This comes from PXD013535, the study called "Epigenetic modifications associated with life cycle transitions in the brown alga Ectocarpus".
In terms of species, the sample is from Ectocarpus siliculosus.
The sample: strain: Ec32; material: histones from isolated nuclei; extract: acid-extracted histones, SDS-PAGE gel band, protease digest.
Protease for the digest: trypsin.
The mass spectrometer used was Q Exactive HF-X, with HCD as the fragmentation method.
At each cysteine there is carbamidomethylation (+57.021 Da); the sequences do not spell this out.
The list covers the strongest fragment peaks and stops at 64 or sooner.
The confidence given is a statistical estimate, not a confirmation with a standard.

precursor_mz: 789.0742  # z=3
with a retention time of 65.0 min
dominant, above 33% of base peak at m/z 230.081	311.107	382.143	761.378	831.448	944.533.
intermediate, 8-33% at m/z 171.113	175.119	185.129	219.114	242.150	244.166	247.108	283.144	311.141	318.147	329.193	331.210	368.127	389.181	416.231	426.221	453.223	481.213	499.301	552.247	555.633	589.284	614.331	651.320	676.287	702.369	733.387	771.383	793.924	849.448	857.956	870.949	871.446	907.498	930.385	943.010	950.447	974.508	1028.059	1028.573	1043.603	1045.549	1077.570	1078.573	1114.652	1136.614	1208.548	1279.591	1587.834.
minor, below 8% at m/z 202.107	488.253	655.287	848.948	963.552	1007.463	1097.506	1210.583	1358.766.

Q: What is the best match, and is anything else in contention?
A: YM[Oxidation]AVAVQGGGGPFAVLPYNKPGR
Estimated probability: 0.99

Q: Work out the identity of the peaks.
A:
  175.119 y1
  329.193 y3
  831.448 y7
  416.231 y7++
  944.533 y8
  1043.603 y9
  1114.652 y10
  1358.766 y12
  793.924 y16++
  857.956 y17++
  907.498 y18++
  943.010 y19++
  1028.059 y21++
  311.107 b2
  382.143 b3
  481.213 b4
  552.247 b5
  651.320 b6
  950.447 b10
  1007.463 b11
  849.448 y17-NH3++
  247.108 b2-CH4SO
  318.147 b3-CH4SO
  488.253 b5-CH4SO
  171.113 internal AV
  219.114 internal FA
  242.150 internal AVA